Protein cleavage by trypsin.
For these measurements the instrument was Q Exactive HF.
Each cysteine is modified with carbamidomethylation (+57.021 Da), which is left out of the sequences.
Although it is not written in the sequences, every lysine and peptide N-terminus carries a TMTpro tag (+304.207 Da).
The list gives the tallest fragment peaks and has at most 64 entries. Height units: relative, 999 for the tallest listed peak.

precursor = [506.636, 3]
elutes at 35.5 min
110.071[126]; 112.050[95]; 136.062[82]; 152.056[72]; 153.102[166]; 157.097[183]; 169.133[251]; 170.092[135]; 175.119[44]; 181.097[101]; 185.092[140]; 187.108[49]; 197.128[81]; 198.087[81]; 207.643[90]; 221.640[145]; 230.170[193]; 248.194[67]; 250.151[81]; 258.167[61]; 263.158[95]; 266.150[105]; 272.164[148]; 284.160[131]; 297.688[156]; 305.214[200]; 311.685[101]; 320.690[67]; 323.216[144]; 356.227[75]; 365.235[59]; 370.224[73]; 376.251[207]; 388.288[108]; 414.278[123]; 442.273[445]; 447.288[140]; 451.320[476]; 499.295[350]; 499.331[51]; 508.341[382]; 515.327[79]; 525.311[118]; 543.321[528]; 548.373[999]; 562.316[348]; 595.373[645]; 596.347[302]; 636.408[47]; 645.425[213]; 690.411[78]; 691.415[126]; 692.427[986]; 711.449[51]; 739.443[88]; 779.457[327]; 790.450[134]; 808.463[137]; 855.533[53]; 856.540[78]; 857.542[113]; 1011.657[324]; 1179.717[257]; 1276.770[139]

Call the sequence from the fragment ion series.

The precursor at m/z 506.636 with charge 3+ has a neutral mass of 1516.886 Da.

The y-ion series, read from the C-terminus, with a start of 19.018 (water plus a proton):
y1 451.320: +432.302 = K(+304.21)
y2 508.341: +57.021 = G
y3 595.373: +87.032 = S
y4 692.427: +97.054 = P
y5 779.457: +87.030 = S
Subtract the last y ion from the whole peptide (MH+): 738.44 = a gap that this step does not resolve

b series, N-terminal residue first, counted from a proton (1.007):
b1 442.273: +441.266 = H with the terminal +304.21
b2 543.321: +101.048 = T
b4 739.443: +196.122 = maybe P + V; order not shown

These singly charged ions give only part of the sequence: HT<gap 196.122>SPSGK.

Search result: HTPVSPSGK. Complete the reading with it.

196.122: PV, 196.121 by calculation
The peptide's calculated mass is 1516.886 Da.

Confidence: 99%
Explained peaks: 110.071 imm H, 157.097 int. SP-CO, 169.133 int. PV-CO, 185.092 int. SP, 187.108 int. VS, 197.128 int. PV, 221.640 b1++, 263.158 b2-H2O++, 266.150 int. PVS-H2O, 272.164 b2++, 284.160 int. PVS, 305.214 cleaved tag, 311.685 b3-H2O++, 320.690 b3++, 370.224 b4++, 414.278 a1, 442.273 b1, 451.320 y1, 508.341 y2, 515.327 a2, 525.311 b2-H2O, 543.321 b2, 595.373 y3, 692.427 y4, 711.449 a4, 739.443 b4, 779.457 y5, 808.463 b5-H2O